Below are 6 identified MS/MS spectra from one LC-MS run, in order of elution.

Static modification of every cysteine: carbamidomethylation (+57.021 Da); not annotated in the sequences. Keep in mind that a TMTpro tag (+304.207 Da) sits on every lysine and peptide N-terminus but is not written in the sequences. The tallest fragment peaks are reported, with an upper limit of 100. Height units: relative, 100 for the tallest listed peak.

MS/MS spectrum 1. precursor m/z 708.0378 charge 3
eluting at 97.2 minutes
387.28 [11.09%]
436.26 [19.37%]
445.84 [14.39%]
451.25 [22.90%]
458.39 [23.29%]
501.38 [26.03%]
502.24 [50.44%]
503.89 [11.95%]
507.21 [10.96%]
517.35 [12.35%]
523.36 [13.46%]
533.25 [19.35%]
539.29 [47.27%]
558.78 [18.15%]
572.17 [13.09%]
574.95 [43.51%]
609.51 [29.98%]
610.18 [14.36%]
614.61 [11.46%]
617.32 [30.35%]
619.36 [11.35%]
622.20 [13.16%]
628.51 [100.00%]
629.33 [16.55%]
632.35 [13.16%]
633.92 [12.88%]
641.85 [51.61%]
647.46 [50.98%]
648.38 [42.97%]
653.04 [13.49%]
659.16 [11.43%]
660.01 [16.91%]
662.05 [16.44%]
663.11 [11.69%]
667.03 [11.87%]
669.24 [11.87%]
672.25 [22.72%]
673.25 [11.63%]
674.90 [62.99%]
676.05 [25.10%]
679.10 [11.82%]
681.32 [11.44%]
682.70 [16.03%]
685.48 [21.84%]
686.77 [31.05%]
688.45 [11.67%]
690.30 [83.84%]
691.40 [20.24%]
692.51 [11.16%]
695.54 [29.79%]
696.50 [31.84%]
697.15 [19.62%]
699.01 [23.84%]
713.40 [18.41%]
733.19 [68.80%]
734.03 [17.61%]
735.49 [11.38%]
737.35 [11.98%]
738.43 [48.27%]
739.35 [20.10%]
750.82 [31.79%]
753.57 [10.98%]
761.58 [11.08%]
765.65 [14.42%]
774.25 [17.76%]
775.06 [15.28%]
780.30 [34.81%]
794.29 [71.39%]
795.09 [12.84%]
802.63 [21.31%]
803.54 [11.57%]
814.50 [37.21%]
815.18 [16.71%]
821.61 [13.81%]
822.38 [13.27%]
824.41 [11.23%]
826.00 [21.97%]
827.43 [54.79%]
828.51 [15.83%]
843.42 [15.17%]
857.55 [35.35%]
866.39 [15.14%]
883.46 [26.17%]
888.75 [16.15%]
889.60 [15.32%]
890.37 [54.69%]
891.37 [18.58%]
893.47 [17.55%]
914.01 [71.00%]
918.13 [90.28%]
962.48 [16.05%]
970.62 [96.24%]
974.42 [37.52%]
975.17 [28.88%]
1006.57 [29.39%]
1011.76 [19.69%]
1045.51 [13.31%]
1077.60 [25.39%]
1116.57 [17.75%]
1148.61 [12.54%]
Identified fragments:
* 918.13 = b14 2+
* 827.43 = y7
* 574.95 = b8 2+
* 974.42 = y8 or b15 2+
* 696.50 = b10-H2O 2+
* 695.54 = y12 2+
* 1006.57 = b6
* 501.38 = y4
* 1077.60 = b7
* 713.40 = y6
* 558.78 = y10 2+
* 1116.57 = y10
* 893.47 = b5
* 828.51 = y7 M+1
* 523.36 = y9 2+
* 1045.51 = y9
* 1148.61 = b8
* 517.35 = b2
* 387.28 = y3
Rank 1: LVTDCIAAM[+15.9949]NPDNVLR, almost certain, 99%

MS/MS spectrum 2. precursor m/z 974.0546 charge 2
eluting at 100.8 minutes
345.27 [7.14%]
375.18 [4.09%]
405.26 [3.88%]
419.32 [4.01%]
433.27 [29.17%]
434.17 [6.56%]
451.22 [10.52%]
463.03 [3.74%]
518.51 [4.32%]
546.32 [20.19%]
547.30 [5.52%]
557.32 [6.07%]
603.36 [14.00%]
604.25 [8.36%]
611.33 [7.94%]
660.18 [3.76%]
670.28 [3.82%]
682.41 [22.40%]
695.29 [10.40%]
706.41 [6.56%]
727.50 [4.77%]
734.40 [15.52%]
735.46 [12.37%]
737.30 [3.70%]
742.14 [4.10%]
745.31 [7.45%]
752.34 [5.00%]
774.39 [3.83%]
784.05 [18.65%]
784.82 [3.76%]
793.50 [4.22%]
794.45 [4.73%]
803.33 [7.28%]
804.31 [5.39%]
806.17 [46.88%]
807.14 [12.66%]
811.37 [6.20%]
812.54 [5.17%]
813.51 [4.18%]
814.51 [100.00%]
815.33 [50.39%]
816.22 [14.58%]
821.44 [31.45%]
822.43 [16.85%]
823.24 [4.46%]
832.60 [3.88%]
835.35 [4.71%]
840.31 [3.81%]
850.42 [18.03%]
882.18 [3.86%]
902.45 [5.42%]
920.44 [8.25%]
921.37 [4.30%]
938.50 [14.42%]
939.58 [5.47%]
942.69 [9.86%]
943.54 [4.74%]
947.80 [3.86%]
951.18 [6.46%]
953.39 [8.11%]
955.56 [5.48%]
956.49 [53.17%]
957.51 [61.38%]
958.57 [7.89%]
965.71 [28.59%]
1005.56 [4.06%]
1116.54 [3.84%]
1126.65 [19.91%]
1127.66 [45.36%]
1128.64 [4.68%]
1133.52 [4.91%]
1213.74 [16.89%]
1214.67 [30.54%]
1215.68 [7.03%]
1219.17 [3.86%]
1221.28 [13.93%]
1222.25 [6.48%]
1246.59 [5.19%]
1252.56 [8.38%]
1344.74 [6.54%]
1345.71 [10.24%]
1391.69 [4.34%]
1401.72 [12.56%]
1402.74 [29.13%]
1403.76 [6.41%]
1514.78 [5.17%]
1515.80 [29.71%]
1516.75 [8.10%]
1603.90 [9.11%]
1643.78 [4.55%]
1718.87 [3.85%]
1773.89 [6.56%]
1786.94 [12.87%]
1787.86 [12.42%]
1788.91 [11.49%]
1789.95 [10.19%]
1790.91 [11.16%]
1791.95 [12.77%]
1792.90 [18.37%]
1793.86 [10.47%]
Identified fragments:
* 814.51 = y8
* 815.33 = y8 M+1
* 821.44 = b5
* 433.27 = b1
* 546.32 = b2
* 1126.65 = y11
* 1213.74 = y12
* 822.43 = b5 M+1
* 734.40 = b4
* 603.36 = b3
* 1401.72 = y14
* 942.69 = y9
* 803.33 = b5-H2O
* 345.27 = y3
* 706.41 = a4
* 434.17 = b1 M+1
* 1344.74 = y13
* 557.32 = y5
* 547.30 = b2 M+1
* 1514.78 = y15
* 1133.52 = b8
* 727.50 = y7
* 943.54 = y9 M+1
* 793.50 = a5
* 1005.56 = b7
* 405.26 = a1
* 1116.54 = b8-NH3
Rank 1: QLGMSPSQSGLLVGIR, almost certain, 99%

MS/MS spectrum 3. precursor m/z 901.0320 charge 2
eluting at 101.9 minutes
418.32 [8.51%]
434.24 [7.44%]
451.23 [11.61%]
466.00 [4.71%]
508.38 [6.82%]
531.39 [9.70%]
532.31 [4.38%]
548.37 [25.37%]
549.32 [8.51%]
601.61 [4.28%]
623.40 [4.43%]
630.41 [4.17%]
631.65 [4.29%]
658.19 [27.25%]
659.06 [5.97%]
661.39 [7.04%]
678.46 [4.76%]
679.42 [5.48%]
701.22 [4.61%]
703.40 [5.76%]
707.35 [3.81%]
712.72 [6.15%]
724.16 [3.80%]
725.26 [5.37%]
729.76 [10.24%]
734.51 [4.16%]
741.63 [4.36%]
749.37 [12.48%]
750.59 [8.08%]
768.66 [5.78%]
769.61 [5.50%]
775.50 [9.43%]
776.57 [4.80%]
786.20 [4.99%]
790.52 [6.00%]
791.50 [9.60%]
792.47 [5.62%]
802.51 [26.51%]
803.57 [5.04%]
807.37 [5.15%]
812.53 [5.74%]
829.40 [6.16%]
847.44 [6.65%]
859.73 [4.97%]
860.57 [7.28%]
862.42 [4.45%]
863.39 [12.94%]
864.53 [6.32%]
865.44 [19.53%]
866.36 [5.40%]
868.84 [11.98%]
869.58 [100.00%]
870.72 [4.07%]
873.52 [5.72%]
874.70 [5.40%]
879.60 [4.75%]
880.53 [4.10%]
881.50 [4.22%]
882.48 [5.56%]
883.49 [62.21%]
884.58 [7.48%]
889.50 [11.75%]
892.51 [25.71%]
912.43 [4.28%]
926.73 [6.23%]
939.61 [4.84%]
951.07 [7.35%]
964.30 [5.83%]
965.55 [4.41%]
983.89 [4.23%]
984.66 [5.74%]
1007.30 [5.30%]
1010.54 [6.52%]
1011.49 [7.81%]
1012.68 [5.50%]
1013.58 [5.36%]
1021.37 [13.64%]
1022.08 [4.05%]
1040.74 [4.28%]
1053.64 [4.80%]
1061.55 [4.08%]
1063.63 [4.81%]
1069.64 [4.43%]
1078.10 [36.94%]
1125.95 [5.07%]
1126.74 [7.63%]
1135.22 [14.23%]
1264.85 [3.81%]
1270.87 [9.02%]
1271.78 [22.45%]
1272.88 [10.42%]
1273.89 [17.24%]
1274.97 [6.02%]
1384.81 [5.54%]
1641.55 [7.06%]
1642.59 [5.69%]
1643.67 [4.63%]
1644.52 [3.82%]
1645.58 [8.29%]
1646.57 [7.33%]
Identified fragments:
* 863.39 = y7
* 749.37 = y5
* 451.23 = y1
* 531.39 = b2
* 791.50 = b4
* 1270.87 = y10
* 418.32 = b1
* 434.24 = y1-NH3
* 508.38 = y2
* 1010.54 = y8
* 864.53 = y7 M+1
* 792.47 = b4 M+1
* 678.46 = b3
* 532.31 = b2 M+1
Rank 1: IIFLM[+15.9949]GGPGSGK, highly likely, 90%

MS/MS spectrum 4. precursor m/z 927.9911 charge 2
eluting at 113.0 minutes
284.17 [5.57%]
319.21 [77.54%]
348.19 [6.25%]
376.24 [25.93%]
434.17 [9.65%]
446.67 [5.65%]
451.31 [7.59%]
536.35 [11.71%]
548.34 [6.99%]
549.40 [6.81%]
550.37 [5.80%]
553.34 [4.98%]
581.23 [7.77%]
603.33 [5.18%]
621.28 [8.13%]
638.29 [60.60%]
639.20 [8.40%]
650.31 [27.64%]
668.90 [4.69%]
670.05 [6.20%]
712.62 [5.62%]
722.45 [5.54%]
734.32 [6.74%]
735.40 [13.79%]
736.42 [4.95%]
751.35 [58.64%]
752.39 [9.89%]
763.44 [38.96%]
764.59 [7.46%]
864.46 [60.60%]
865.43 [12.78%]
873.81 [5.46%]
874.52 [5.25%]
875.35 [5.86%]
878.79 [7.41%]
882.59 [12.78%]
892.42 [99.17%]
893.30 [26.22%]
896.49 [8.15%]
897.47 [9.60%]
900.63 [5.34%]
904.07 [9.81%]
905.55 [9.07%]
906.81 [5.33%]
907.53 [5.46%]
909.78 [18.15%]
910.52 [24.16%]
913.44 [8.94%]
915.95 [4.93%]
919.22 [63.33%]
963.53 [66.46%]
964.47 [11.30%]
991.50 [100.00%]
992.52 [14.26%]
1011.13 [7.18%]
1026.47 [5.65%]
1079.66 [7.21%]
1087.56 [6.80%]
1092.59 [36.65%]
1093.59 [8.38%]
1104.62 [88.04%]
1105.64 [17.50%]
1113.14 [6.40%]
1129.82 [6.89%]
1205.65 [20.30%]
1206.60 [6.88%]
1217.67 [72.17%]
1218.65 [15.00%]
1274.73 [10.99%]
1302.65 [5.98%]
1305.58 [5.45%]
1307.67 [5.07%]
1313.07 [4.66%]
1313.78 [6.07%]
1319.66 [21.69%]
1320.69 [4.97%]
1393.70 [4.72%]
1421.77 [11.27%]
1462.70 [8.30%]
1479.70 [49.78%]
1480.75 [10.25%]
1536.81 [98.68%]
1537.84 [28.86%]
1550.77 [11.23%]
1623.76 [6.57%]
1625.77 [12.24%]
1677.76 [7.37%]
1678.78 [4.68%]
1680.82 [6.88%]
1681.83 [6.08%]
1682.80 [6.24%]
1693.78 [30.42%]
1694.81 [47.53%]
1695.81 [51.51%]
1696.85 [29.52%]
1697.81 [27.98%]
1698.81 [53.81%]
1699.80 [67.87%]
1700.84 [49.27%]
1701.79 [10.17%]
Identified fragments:
* 991.50 = b6
* 892.42 = b5
* 1536.81 = b11
* 1104.62 = b7
* 319.21 = y3
* 1217.67 = b8
* 963.53 = y9
* 919.22 = parent-H2O 2+
* 638.29 = y6
* 864.46 = y8
* 751.35 = y7
* 1479.70 = y13
* 763.44 = b4
* 1092.59 = y10
* 1537.84 = b11 M+1
* 650.31 = b3
* 893.30 = b5 M+1
* 376.24 = b1
* 1319.66 = y12
* 1205.65 = y11
* 1105.64 = b7 M+1
* 1218.65 = b8 M+1
* 992.52 = b6 M+1
* 735.40 = a4
* 865.43 = y8 M+1
* 536.35 = b2
* 964.47 = y9 M+1
* 1421.77 = b10
* 1274.73 = b9
* 1480.75 = y13 M+1
* 752.39 = y7 M+1
* 434.17 = y4
* 639.20 = y6 M+1
* 1093.59 = y10 M+1
* 1462.70 = y13-NH3
* 621.28 = y6-NH3
* 581.23 = y5
* 764.59 = b4 M+1
* 1680.82 = b13
* 1206.60 = y11 M+1
* 1087.56 = b7-NH3
* 734.32 = y7-NH3
* 348.19 = a1
* 1681.83 = b13 M+1
* 1302.65 = y12-NH3
* 875.35 = b5-NH3
* 874.52 = b5-H2O
* 603.33 = y11 2+
* 1320.69 = y12 M+1
Rank 1: ACNLEVILGFDGSR, almost certain, 99%

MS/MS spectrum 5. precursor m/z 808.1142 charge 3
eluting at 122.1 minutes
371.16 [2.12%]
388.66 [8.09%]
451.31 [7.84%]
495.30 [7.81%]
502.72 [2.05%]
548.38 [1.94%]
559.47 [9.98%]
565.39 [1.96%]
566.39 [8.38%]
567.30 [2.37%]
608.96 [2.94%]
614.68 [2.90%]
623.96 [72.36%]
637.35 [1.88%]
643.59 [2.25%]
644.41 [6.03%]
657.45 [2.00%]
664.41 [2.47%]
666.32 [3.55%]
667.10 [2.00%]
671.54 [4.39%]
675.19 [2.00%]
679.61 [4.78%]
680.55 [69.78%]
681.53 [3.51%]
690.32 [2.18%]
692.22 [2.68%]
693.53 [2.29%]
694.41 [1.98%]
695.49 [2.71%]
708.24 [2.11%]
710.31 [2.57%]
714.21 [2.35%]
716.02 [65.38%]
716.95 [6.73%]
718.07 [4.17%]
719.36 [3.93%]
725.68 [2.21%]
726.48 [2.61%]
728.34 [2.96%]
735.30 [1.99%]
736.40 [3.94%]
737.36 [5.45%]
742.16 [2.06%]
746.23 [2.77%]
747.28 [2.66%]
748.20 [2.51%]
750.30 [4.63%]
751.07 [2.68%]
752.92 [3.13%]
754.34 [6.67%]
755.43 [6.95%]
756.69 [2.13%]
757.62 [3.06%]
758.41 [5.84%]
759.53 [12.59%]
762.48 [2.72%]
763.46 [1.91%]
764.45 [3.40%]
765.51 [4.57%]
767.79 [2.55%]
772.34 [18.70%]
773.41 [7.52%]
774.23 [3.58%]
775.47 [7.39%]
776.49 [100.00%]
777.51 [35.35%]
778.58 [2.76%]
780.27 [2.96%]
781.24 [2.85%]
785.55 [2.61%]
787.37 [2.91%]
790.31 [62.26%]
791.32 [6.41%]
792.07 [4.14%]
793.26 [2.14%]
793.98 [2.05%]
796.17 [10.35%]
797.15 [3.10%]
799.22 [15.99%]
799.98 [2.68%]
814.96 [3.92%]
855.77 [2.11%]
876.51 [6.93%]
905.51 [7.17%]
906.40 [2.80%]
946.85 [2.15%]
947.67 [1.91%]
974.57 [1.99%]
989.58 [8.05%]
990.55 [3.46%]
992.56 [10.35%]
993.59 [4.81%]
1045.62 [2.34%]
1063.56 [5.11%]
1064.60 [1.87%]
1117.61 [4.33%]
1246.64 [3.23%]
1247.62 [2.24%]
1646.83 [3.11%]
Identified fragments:
* 776.49 = y4
* 623.96 = b8 2+
* 680.55 = b9 2+
* 716.02 = b10 2+
* 777.51 = y4 M+1
* 759.53 = b11 2+
* 992.56 = y6
* 559.47 = b7 2+
* 566.39 = y2
* 388.66 = y4 2+
* 989.58 = b6
* 451.31 = y1
* 905.51 = y5
* 876.51 = b5
* 1063.56 = y7
* 993.59 = y6 M+1
* 1117.61 = b7
* 990.55 = b6 M+1
* 1246.64 = b8
* 1646.83 = b12
* 906.40 = y5 M+1
* 567.30 = y2 M+1
* 1045.62 = y7-H2O
* 1247.62 = b8 M+1
* 1064.60 = y7 M+1
Rank 1: AIEEELQEIASEPIDK, almost certain, 99%

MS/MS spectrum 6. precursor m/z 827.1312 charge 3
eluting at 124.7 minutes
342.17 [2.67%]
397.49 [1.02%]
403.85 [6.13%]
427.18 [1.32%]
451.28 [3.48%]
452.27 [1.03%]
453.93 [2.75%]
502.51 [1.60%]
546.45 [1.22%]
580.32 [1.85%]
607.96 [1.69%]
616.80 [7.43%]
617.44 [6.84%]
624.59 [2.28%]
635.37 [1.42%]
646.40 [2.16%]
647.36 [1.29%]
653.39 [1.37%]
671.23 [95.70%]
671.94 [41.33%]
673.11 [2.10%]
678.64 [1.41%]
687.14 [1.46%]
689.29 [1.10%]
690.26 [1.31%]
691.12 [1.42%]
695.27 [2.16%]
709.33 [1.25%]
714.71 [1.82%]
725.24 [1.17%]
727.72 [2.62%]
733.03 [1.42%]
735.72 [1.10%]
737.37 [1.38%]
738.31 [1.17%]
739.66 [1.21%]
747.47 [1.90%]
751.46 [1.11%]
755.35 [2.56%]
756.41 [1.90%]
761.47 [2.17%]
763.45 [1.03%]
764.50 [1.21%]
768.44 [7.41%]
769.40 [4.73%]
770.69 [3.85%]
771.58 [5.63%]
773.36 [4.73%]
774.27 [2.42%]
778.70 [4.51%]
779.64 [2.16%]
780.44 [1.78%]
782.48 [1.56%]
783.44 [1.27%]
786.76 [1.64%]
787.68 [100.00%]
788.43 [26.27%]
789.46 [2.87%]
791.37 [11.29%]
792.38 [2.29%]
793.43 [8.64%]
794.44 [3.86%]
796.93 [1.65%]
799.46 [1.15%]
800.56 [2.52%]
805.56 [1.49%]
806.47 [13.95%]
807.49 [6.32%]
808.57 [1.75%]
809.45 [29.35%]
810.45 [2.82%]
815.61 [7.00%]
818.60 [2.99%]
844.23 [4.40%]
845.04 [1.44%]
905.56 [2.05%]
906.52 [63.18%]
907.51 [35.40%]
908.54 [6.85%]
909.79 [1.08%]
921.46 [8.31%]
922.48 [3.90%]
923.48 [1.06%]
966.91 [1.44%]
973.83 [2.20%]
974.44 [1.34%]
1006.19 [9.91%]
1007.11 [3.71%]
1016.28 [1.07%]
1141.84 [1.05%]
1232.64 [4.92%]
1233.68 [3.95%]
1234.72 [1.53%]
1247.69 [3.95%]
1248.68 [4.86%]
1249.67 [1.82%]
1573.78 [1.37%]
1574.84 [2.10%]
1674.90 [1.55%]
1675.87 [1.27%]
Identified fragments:
* 787.68 = y11 2+
* 906.52 = b6
* 907.51 = b6 M+1
* 806.47 = y4
* 1006.19 = b16-H2O 2+
* 793.43 = b5
* 921.46 = y5
* 616.80 = y8 2+
* 807.49 = y4 M+1
* 403.85 = y4 2+
* 1232.64 = y8
* 844.23 = y12 2+
* 1233.68 = y8 M+1
* 1247.69 = b9
* 922.48 = y5 M+1
* 794.44 = b5 M+1
* 451.28 = y1
* 624.59 = b9 2+
* 646.40 = b4
* 452.27 = y1 M+1
Rank 1: ANVGFLPPFPTLDPEEK, almost certain, 99%

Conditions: The sample was sourced from Rattus norvegicus. Proteome and phosphoproteome of rat supraoptic nucleus (neuronal cell bodies) and neurointermediate lobe (axonal terminals) were compared between control rats and rats water-deprived for 48 hours. Samples were TMTpro 16-plex labelled, pooled and fractionated by high pH reversed-phase chromatography before LC-MS/MS. Conditions of this sample: strain: Sprague Dawley; material: supraoptic nucleus (neuronal cell bodies); group: treatments mixed within TMT plex: control and 48 h water deprivation; fraction: 13. Proteins were proteolysed with trypsin. Mass spectrometer: Orbitrap Fusion Lumos. Fragmentation method: CID. Fragment masses are of low resolution, good to about 0.5 m/z.